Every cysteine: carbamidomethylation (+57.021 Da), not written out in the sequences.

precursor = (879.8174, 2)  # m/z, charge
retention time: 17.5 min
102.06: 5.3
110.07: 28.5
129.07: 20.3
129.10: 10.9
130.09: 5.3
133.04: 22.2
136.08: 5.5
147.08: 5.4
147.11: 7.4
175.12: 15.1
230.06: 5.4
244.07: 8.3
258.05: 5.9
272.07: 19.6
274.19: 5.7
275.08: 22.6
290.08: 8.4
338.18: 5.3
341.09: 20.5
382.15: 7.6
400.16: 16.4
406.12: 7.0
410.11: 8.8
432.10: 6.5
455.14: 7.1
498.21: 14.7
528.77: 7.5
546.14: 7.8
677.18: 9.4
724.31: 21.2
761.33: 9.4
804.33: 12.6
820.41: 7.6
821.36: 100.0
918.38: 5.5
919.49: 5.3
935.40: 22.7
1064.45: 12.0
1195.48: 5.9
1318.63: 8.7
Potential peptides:
1. ECCNMENPPECYR | almost certain, 99%
PTMs: only the fixed ones; Molecular formula: C68H103N21O26S4; Matched intensity: 62%; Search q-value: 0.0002; Precursor neutral mass: 1757.620 Da
Ion assignments: 175.12 [y1]; 338.18 [y2]; 498.21 [y3]; 724.31 [y5]; 821.36 [y6]; 935.40 [y7]; 1064.45 [y8]; 1195.48 [y9]; 290.08 [b2]; 804.33 [y6-NH3]; 918.38 [y7-NH3]; 272.07 [b2-H2O]; 432.10 [b3-H2O]; 546.14 [b4-H2O]; 677.18 [b5-H2O]; 102.06 [a1]; 275.08 [CN internal]; 406.12 [CNM internal]; 133.04 [immonium C(cam)]; 136.08 [immonium Y]

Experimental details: Proteins were proteolysed with trypsin. The peptide ions were fragmented by HCD; the mass spectrometer was Q Exactive.